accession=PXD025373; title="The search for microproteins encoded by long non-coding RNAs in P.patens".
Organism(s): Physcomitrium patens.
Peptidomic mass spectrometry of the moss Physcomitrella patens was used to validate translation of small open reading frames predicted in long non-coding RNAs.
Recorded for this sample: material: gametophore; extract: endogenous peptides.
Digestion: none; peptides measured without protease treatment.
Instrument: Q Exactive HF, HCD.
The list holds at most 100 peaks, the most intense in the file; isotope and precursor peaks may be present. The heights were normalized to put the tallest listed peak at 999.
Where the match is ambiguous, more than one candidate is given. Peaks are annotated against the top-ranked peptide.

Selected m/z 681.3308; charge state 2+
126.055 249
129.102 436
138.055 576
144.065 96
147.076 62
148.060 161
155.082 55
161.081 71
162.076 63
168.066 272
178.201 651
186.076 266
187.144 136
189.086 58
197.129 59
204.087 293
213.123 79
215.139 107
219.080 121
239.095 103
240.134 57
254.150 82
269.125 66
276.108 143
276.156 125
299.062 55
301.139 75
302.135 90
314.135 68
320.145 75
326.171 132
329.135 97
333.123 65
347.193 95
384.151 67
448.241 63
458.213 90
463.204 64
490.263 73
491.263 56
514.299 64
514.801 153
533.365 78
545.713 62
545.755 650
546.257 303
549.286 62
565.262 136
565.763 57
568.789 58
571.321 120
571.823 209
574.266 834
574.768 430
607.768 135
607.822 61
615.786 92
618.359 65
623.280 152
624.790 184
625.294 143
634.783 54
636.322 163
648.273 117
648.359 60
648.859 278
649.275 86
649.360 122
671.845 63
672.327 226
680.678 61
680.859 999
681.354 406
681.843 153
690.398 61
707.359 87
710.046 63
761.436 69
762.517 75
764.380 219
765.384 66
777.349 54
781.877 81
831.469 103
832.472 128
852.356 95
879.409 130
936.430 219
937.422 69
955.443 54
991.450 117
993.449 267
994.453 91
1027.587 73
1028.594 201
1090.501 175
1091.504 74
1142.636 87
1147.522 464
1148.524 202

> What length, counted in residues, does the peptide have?
It has 15 residues.

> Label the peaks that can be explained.
148.060 (y(1)) | 187.144 (a(2)) | 197.129 (b(2)-H2O) | 215.139 (b(2)) | 254.150 (b(3)-H2O) | 269.125 (int GPGG) | 276.156 (y(2)) | 347.193 (y(3)) | 384.151 (int PGGDG) | 448.241 (y(4)) | 545.755 (y(12)++) | 546.257 (y(12)++ isotope) | 549.286 (y(5)) | 565.262 (y(13)-H2O++) | 565.763 (y(13)-H2O++ isotope) | 574.266 (y(13)++) | 574.768 (y(13)++ isotope) | 615.786 (y(14)-H2O++) | 624.790 (y(14)++) | 625.294 (y(14)++ isotope) | 636.322 (y(6)) | 672.327 (prec-H2O++) | 707.359 (y(7)) | 764.380 (y(8)) | 765.384 (y(8) isotope) | 879.409 (y(9)) | 936.430 (y(10)) | 993.449 (y(11)) | 994.453 (y(11) isotope) | 1090.501 (y(12)) | 1091.504 (y(12) isotope) | 1147.522 (y(13)) | 1148.524 (y(13) isotope)

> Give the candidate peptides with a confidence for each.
{"LTGPGGDGASTTAKE": "high"}

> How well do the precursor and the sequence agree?
The error is 0.0 ppm, given a calculated m/z of 681.3308.

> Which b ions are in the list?
b2.